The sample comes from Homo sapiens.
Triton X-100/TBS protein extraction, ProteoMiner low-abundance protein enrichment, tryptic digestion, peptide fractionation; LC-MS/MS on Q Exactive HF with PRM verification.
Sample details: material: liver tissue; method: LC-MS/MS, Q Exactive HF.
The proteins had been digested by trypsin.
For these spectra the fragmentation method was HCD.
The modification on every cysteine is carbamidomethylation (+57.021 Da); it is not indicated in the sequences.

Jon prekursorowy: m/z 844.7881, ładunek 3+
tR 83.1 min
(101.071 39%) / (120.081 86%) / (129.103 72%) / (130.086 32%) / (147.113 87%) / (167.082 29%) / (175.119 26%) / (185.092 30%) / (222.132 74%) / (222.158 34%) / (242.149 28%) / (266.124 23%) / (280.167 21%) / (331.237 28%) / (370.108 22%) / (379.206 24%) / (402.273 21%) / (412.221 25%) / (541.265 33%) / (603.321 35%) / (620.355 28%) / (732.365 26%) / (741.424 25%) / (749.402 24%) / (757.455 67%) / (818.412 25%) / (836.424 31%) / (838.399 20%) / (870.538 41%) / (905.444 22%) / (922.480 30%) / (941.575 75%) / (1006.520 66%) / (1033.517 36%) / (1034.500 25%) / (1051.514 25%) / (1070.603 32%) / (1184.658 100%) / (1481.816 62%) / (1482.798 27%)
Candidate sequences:
* QHLQIQ[+0.9840]SSQPSLNEAIQNLAAIK, probability 0.80
* QHLQ[+0.9840]IQSSQPSLNEAIQNLAAIK, probability 0.15
Protein: Glycine N-acyltransferase (GLYAT, Q6IB77); Position in protein: 100-122; Measured neutral mass: 2531.342 Da
Ion assignments, assuming the first: 147.113 y1; 331.237 y3; 402.273 y4; 757.455 y7; 870.538 y8; 941.575 y9; 1070.603 y10; 1184.658 y11; 1481.816 y14; 741.424 y14^2; 266.124 b2; 379.206 b3; 620.355 b5; 749.402 b6; 836.424 b7; 1051.514 b9; 129.103 y1-H2O; 130.086 y1-NH3; 603.321 b5-NH3; 732.365 b6-NH3; 818.412 b7-H2O; 905.444 b8-H2O; 1033.517 b9-H2O; 1034.500 b9-NH3; 101.071 a1; 167.082 internal-PS-H2O; 185.092 internal-PS; 242.149 internal-LQ; 412.221 internal-PSLN